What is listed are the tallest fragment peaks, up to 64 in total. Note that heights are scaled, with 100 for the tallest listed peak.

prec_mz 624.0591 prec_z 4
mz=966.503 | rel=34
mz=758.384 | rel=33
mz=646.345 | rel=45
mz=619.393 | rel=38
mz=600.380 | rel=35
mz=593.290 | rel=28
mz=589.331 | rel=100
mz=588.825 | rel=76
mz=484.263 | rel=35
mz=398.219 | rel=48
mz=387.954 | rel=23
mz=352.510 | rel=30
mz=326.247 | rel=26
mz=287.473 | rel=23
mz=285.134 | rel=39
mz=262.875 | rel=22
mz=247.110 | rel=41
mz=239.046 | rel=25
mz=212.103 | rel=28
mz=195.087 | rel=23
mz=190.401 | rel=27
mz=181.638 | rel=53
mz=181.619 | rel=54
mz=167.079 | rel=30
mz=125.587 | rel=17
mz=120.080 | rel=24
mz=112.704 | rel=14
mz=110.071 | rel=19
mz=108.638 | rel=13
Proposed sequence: FHLFTEPNSEDPLNHDAAAVLR (prob. 90%)
Modified residues: none
Formula: C111H165N31O35
Calculated mass: 2492.2084 Da
Precursor mass error: -0.5 ppm
Intensity explained: 42%
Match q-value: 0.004
Organism: Arabidopsis thaliana
Stretches of unproven order: F1-H2, F4-T5, E6-D11, P12-L13, N14-D16, A17-R22
Marked peaks:
y(6): 600.380
y(9) +NHD: 966.503
y(11)(2+) +PL: 588.825
b(2) +FH: 285.134
b(3) +L: 398.219
b(5) +FT: 646.345
imm(H): 110.071
imm(F): 120.080
y(11)(2+) iso1: 589.331

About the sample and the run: The origin of the sample is Arabidopsis thaliana. Conditions of this sample: genotype: DCS2 overexpression (YFP tag); treatment: immunoprecipitation bait DCS2 (YFP tag). The protease here was trypsin. Mass spectrometer: Orbitrap Fusion. Fragmentation method: HCD.